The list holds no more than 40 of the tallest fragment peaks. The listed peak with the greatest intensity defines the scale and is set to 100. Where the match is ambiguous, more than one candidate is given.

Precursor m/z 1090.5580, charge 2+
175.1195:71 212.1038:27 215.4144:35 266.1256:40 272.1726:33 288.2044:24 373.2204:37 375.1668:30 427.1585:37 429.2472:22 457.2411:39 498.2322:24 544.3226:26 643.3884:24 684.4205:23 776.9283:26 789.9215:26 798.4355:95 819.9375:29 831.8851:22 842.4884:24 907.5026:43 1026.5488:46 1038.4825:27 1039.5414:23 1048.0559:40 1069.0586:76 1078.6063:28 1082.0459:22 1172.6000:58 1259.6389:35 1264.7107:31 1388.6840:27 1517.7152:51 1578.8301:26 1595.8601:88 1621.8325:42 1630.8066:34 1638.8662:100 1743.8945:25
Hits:
1. HQK[Carbamyl]LIEESPSPIMTEELR	tentative, 40%
2. something unlisted	tentative, 60%
Neutral mass: 2179.101 Da
Assignments: y1 at 175.1195; b2 at 266.1256; y2 at 288.2044; prec-NH3++ at 1082.0459; y10 at 1172.6000; y11 at 1259.6389; y12 at 1388.6840; y13 at 1517.7152; y14 at 1630.8066; y15 at 1743.8945

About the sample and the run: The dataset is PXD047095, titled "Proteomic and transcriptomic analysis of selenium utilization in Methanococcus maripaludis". Species sampled: Methanococcus maripaludis. Experimental condition: strain: JJ (DSM 2067); genome: CP026606; material: cells; medium: McSe medium. The sample was digested using trypsin. Acquisition: HCD on Q Exactive.